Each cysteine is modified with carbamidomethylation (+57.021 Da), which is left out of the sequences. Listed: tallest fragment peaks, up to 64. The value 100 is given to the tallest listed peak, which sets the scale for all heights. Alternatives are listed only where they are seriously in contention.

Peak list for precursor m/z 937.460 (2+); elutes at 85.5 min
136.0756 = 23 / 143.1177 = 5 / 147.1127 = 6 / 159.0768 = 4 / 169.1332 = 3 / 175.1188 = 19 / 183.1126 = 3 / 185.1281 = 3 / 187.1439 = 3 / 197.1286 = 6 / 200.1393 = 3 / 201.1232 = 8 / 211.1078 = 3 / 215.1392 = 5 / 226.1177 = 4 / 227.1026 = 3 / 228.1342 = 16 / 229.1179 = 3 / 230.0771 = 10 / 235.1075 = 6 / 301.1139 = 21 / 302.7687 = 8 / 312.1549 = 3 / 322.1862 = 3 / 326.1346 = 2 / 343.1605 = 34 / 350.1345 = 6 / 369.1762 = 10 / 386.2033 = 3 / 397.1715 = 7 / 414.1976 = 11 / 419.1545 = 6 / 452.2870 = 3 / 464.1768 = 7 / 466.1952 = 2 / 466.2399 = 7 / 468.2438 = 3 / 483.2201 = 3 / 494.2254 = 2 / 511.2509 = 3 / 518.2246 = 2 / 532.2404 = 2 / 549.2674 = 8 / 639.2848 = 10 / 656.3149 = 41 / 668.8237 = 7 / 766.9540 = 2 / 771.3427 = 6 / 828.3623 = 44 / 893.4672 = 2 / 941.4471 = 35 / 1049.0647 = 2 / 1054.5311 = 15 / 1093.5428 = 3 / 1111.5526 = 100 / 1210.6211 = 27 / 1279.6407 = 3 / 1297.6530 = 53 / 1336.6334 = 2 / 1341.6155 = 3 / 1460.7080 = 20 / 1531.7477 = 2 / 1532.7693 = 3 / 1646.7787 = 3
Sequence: LNDAYSVGLLGDW[+3.9949]GSFR
ID confidence: 0.90
Modifications: oxidation to kynurenine on W13
Calculated monoisotopic mass: 1872.9006 Da
Share of listed intensity explained: 80%
Residues whose order the peaks leave open: L1-N2, G14-S15
Fragment annotation:
m/z 136.0756: immonium Y
m/z 175.1188: y1
m/z 200.1393: a2
m/z 211.1078: b2-NH3
m/z 228.1342: b2
m/z 230.0771: int(ND)
m/z 235.1075: int(AY)
m/z 301.1139: int(NDA)
m/z 322.1862: y2
m/z 326.1346: b3-NH3
m/z 343.1605: b3
m/z 350.1345: int(DAY)
m/z 386.2033: a4
m/z 397.1715: b4-NH3
m/z 414.1976: b4
m/z 464.1768: int(NDAY)
m/z 466.2399: y4
m/z 639.2848: y5-NH3
m/z 656.3149: y5
m/z 771.3427: y6
m/z 828.3623: y7
m/z 941.4471: y8
m/z 1054.5311: y9
m/z 1093.5428: y10-H2O
m/z 1111.5526: y10
m/z 1210.6211: y11
m/z 1279.6407: y12-H2O
m/z 1297.6530: y12
m/z 1460.7080: y13
m/z 1531.7477: y14
m/z 1646.7787: y15

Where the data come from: The proteins underwent trypsin digestion. What were the spectra measured on? Q Exactive.